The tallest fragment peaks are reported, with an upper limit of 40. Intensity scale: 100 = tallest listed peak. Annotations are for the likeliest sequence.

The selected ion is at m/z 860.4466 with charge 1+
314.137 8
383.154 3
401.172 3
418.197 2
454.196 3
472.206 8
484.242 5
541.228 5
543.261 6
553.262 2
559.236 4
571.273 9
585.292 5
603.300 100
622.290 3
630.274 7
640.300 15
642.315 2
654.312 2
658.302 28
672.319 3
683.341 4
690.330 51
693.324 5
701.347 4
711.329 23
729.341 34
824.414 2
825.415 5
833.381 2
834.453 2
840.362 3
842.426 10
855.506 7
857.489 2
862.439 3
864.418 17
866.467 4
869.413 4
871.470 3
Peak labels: 314.137 [int(SPE)] | 401.172 [int(SPES)] | 472.206 [int(PESSA)] | 484.242 [b5] | 553.262 [b6-18] | 571.273 [b6] | 585.292 [y6-18] | 603.300 [y6] | 640.300 [b7-18] | 658.302 [b7] | 672.319 [y7-18] | 690.330 [y7] | 701.347 [a8] | 711.329 [b8-18] | 729.341 [b8] | 842.426 [precursor-18]
Best candidate: AVSPESSAL, secure
Mods: none
Elemental formula: C36H61N9O15
Calculated mass: 859.4287 Da
Matched intensity: 76%
Cleavages seen: 6 of 8
Observed mass: 859.439 Da
Residues the ladder does not order: A1-V2, P4-E5

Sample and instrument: Derived from Homo sapiens. Experimental condition: material: pancreatic islets; clinical group: non-diabetic donor; treatment: none (untreated); extract: HLA class I-bound peptides (W6/32 immunoprecipitation). Note that the peptides were measured with no protease digestion. Data acquired on timsTOF SCP.